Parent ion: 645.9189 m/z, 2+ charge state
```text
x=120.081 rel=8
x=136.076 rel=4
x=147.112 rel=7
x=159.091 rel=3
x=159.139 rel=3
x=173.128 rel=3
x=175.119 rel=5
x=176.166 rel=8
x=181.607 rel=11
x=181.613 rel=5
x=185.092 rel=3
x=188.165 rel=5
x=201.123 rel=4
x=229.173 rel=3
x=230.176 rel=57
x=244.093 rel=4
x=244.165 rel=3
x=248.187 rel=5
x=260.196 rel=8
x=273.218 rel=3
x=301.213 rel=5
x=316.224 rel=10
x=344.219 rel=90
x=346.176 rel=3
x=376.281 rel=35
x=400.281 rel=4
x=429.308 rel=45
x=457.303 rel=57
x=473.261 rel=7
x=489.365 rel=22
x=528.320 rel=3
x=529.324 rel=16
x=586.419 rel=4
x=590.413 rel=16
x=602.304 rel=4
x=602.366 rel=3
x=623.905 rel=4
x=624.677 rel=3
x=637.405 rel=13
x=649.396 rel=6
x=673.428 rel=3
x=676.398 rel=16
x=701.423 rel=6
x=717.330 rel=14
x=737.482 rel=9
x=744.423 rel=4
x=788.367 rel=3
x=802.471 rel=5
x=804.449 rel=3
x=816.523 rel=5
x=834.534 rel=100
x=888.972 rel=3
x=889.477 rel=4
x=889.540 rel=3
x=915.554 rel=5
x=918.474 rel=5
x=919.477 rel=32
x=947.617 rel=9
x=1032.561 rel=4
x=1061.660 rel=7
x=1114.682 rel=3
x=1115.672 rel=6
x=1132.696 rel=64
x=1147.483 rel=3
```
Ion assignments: 376.28 (y1 +K[TMT6plex]) | 489.37 (y2 +L) | 590.41 (y3 +T) | 737.48 (y4 +F) | 834.53 (y5 +P) | 947.62 (y6 +I) | 344.22 (b1 +[TMT6plex]-N) | 457.30 (b2 +I) | 701.42 (b4 +PF) | 802.47 (b5 +T) | 915.55 (b6 +L) | 816.52 (y5-H2O) | 316.22 (a1) | 429.31 (a2) | 673.43 (a4) | 637.41 (prec-NH3++) | 120.08 (imm(F))
Best hit: [TMT6plex]-NIPFTLK[TMT6plex]
Match probability: 99%
Chemical formula: C56[13C]8H105N11[15N]2O14; Precursor mass error: +9.2 ppm; Cleavages seen: 6 of 6; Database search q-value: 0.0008; Protein match: 3-hydroxy-5-phosphonooxypentane-2,4-dione thiolase (lsrF, Q8XAZ1); Neutral mass: 1289.823 Da

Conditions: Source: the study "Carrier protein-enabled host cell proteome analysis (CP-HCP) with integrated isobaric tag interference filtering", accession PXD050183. Sample organism: Escherichia coli. The sample: strain: DH5-alpha; material: cell lysate digest; medium: LB broth. Digestion of the proteins employed trypsin. Fragment spectra were generated by HCD and measured on Orbitrap Fusion.